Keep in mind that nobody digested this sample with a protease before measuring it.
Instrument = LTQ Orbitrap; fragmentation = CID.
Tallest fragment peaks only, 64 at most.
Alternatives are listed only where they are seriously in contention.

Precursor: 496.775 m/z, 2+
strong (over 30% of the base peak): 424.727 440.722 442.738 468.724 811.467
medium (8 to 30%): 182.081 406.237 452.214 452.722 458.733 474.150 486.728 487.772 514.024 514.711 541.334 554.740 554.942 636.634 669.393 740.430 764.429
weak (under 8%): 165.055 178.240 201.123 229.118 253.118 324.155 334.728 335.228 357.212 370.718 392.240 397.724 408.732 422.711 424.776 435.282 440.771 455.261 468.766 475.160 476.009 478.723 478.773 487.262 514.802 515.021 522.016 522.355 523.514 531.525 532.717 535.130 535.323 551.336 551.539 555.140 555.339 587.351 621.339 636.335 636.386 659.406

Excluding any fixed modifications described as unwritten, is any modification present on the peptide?
No, none.

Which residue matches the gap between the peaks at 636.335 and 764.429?
A residue mass of 128.095, that of lysine (K), matches the observed gap of 128.094.

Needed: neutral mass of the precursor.
991.535 Da, the result of (m/z minus 1.00728) times 2.

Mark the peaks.
| m/z | ion |
|---|---|
| 182.081 | y1 |
| 201.123 | a2 |
| 229.118 | b2 |
| 253.118 | y2 |
| 324.155 | y3 |
| 357.212 | b3 |
| 370.718 | b7(2+) |
| 397.724 | b8-NH3(2+) |
| 406.237 | b8(2+) |
| 452.214 | y4 |
| 487.772 | precursor-H2O(2+) |
| 541.334 | b5 |
| 636.335 | y6 |
| 669.393 | b6 |
| 740.430 | b7 |
| 764.429 | y7 |
| 811.467 | b8 |

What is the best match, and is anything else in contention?
1) VEKALQAAY [0.99]

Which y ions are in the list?
y1, y2, y3, y4, y6 and y7.

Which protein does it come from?
Aflatoxin B1 aldehyde reductase member 2 (AKR7A2, O43488), residues 276 to 284 (not unique: other genes encoding it, 2).

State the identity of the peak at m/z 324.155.
Peak m/z 324.155 -> y3: the last 3 residues (AAY), charge 1+.

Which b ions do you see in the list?
b2, b3, b5, b6, b7 and b8.